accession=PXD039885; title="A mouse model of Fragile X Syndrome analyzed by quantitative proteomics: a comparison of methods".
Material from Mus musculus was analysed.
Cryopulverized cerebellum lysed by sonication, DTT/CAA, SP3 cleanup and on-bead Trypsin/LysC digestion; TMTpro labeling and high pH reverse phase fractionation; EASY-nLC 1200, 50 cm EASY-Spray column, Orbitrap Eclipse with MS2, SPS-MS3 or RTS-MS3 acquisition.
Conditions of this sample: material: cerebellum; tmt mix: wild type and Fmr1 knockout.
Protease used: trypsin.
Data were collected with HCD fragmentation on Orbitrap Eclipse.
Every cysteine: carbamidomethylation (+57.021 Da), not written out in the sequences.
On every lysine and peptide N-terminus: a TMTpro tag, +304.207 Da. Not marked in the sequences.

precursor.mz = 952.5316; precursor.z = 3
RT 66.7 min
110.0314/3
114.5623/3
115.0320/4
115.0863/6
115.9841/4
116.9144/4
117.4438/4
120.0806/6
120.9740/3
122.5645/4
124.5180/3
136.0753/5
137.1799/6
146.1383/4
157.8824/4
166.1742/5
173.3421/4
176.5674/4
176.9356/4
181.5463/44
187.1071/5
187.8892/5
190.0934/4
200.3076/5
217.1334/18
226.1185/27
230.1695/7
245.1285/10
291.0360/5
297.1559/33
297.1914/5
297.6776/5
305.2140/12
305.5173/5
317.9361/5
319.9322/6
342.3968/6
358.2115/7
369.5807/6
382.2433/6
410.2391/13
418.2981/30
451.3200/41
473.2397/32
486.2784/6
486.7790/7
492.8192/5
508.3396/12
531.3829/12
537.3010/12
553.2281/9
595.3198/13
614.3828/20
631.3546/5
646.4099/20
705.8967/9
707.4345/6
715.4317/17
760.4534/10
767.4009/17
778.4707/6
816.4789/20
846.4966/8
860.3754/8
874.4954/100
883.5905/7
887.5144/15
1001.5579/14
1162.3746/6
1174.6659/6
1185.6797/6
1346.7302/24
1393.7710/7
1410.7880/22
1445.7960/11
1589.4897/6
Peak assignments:
451.3200,y1 +K
614.3828,y2 +Y
715.4317,y3 +T
816.4789,y4 +T
887.5144,y5 +A
1001.5579,y6 +N
1185.6797,y8 +AL
1410.7880,y10 +PQ
705.8967,y10 2+
418.2981,b1 +I
531.3829,b2 +L
646.4099,b3 +D
760.4534,b5 +GG
874.4954,b6 +N
1346.7302,b10
1445.7960,b11 +V
1393.7710,y10-NH3
846.4966,a6
217.1334,internal PF-CO
226.1185,internal PQ
245.1285,internal PF
297.1559,internal PQA
358.2115,internal PFL
410.2391,internal PQAL
473.2397,internal PFLD
595.3198,internal PQALNA
120.0806,Imm-F
136.0753,Imm-Y
305.2140,whole tag
Assignment: ILDGGNPFLDVPQALNATTYK
Certainty: firm, 99%
Chemical formula: C118[13C]14H209N27[15N]4O38
Bonds covered: 14 of 20
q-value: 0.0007
Taxon: Mus musculus
Observed mass: 2854.573 Da
Order taken from the database: P7-D10, P12-Q13, A14-L15